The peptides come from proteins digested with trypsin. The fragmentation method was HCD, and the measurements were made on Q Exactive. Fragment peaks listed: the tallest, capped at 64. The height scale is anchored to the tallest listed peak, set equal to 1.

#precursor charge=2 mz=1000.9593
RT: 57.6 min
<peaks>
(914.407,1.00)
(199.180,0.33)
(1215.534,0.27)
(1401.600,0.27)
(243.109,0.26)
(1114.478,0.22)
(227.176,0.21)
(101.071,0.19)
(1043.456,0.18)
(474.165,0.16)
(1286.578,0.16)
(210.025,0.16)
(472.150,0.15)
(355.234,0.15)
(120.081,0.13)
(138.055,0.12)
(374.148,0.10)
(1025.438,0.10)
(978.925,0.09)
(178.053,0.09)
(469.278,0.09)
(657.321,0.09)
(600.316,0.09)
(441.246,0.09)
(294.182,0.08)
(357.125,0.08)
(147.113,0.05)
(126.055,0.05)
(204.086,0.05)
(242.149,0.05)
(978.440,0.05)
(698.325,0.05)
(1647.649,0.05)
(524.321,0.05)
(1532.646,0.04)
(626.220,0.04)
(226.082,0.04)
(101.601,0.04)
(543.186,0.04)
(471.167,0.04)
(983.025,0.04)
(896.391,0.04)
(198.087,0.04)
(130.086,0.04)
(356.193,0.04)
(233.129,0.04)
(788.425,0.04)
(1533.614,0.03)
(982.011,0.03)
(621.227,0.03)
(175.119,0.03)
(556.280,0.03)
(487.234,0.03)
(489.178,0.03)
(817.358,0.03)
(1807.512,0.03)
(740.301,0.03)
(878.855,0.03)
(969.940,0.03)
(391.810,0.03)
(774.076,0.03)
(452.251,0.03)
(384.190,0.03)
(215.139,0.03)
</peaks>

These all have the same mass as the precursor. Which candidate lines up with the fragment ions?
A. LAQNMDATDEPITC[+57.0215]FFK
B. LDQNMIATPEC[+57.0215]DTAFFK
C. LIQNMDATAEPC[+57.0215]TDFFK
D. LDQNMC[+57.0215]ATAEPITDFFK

Choice C, LIQNMDATAEPC[+57.0215]TDFFK.

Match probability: 99%
Peak labels: 914.41 (y7), 199.18 (a2), 1215.53 (y10), 1401.60 (y12), 243.11 (internal QN), 1114.48 (y9), 227.18 (b2), 101.07 (Imm-Q), 1043.46 (y8), 474.17 (internal PC[+57.0215]TD), 1286.58 (y11), 355.23 (b3), 120.08 (Imm-F), 374.15 (internal QNM), 1025.44 (y8-H2O), 469.28 (b4), 657.32 (y5), 600.32 (b5), 441.25 (y3), 294.18 (y2), 147.11 (y1), 242.15 (internal IQ), 698.33 (b6-NH3), 1532.65 (y13), 896.39 (y7-H2O), 130.09 (y1-NH3), 356.19 (internal IQN), 556.28 (y4), 487.23 (internal IQNM), 489.18 (internal QNMD), 817.36 (y6), 878.86 (y15-H2O++), 452.25 (b4-NH3)